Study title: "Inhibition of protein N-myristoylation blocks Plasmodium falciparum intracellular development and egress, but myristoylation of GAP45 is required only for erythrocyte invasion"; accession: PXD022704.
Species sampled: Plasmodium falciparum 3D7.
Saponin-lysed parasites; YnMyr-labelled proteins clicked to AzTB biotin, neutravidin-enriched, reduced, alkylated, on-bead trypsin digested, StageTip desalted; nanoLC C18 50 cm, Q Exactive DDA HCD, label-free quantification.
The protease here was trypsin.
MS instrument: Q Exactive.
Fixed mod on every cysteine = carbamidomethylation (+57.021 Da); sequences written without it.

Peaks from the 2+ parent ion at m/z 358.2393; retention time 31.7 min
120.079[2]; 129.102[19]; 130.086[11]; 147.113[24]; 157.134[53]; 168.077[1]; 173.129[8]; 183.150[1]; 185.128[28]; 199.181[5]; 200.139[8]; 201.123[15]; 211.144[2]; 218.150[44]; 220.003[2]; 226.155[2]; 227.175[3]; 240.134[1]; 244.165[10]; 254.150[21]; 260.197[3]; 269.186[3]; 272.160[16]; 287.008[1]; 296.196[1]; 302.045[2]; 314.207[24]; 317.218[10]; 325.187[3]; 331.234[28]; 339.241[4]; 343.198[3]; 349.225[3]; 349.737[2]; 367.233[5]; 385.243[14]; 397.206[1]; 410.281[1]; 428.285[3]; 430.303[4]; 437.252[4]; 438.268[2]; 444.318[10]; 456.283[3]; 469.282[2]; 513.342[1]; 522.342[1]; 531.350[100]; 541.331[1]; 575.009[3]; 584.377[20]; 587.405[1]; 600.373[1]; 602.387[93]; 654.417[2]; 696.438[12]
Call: LASLIAK
Posterior probability: 98%
Alternatives: none found
Modified residues: none
Calculated monoisotopic mass: 714.4640 Da
Precursor mass error: +0.1 ppm
Intensity explained: 85%
Bond coverage: 6 of 6
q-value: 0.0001
From protein: 60S ribosomal protein L13, putative (PF3D7_1004000, Q8IJZ7)
Organism: Plasmodium falciparum
Assignments:
147.11  y(1)
218.15  y(2)
331.23  y(3)
444.32  y(4)
531.35  y(5)
602.39  y(6)
185.13  b(2)
272.16  b(3)
385.24  b(4)
129.10  y(1)-H2O
130.09  y(1)-NH3
200.14  y(2)-H2O
201.12  y(2)-NH3
314.21  y(3)-NH3
513.34  y(5)-H2O
584.38  y(6)-H2O
254.15  b(3)-H2O
367.23  b(4)-H2O
157.13  a(2)
244.17  a(3)
199.18  int. LI-CO
227.18  int. LI